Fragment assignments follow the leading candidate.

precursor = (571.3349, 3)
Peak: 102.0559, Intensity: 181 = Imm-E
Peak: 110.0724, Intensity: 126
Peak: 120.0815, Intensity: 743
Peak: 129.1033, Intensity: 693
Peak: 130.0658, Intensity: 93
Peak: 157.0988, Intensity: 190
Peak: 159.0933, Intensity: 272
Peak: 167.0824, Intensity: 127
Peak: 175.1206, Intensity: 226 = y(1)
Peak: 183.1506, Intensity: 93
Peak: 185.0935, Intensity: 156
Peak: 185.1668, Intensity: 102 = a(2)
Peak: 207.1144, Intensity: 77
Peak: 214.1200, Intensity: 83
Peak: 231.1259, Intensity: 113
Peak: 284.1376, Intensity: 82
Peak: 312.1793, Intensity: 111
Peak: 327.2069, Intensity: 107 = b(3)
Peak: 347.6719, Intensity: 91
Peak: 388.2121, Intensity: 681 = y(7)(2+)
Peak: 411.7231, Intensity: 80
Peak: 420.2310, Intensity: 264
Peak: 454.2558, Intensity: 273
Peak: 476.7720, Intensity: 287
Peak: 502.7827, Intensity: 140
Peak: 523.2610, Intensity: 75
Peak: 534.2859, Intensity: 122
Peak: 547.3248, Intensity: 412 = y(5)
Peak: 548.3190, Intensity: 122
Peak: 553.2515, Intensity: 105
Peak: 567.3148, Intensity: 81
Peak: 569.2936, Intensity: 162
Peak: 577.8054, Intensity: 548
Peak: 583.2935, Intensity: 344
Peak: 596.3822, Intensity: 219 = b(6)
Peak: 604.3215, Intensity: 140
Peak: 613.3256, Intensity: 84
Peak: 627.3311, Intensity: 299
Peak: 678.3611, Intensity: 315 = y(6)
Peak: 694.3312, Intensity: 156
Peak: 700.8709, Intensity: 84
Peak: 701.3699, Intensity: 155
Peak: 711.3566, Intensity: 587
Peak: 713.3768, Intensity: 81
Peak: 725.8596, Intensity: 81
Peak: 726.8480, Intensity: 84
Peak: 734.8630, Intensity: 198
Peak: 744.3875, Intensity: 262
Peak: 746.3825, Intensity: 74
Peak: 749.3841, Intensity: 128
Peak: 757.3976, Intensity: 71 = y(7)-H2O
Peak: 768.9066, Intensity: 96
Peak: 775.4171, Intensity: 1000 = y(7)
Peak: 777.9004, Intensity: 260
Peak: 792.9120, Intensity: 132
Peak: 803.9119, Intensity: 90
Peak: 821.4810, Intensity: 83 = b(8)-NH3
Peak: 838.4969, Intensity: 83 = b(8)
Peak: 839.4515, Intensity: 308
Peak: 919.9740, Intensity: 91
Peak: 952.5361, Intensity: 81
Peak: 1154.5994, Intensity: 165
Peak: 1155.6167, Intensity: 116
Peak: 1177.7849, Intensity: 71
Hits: {"IVNVGLIEVPMGTTLR": "90%"}
Theoretical neutral mass: 1710.9702 Da
Mass error: +7.4 ppm
Cleavages seen: 7 of 15
Residues whose order the peaks leave open: I1-N3, V4-L6, I7-E8, G12-L15

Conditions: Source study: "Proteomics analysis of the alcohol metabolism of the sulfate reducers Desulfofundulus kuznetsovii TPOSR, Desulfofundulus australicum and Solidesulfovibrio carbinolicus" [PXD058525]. The sample: material: cells; genotype: wild type; treatment: electron donor: ethanol; dose: 20 mM; medium: sulfate basal medium with cobalt and vitamin B12; time: mid-exponential phase. The protein sample was treated with trypsin for digestion. Spectra were acquired by HCD fragmentation; the instrument was Orbitrap Exploris 480.